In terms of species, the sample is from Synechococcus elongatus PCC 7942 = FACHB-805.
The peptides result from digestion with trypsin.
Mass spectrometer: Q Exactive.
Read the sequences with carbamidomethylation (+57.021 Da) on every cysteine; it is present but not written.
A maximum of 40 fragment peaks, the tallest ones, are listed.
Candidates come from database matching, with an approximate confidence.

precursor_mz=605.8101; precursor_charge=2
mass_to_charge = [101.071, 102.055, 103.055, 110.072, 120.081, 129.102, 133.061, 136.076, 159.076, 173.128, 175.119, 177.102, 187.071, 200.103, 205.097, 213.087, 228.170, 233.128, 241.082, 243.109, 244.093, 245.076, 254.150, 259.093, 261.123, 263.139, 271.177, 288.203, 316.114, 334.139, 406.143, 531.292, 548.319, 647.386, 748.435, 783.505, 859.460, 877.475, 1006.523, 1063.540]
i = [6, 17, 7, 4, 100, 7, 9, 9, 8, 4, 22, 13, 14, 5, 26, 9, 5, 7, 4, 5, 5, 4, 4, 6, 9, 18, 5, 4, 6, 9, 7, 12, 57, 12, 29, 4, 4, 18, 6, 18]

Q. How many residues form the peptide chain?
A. Residues: 10.

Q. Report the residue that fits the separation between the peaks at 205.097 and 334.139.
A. Measured gap 129.042 versus residue mass 129.043: a match to glutamate (E).

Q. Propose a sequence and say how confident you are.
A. FGEETVPYLR
Chance of being right: 99%

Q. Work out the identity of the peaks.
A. 102.055: Imm-E | 120.081: Imm-F | 136.076: Imm-Y | 159.076: internal-GE-CO | 175.119: y1 | 177.102: a2 | 187.071: internal-GE | 205.097: b2 | 233.128: internal-PY-CO | 241.082: internal-EE-H2O | 259.093: internal-EE | 261.123: internal-PY | 271.177: y2-NH3 | 288.203: y2 | 316.114: internal-GEE | 334.139: b3 | 531.292: y4-NH3 | 548.319: y4 | 647.386: y5 | 748.435: y6 | 859.460: y7-H2O | 877.475: y7 | 1006.523: y8 | 1063.540: y9

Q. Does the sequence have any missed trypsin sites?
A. No site was missed.

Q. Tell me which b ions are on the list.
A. b2 and b3.

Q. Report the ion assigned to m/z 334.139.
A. m/z 334.139 represents b3, namely the first 3 residues (FGE), charge 1+.

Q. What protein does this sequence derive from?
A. Phycobiliprotein ApcE (apcE, P28035, Synechococcus sp.), residues 396 to 405.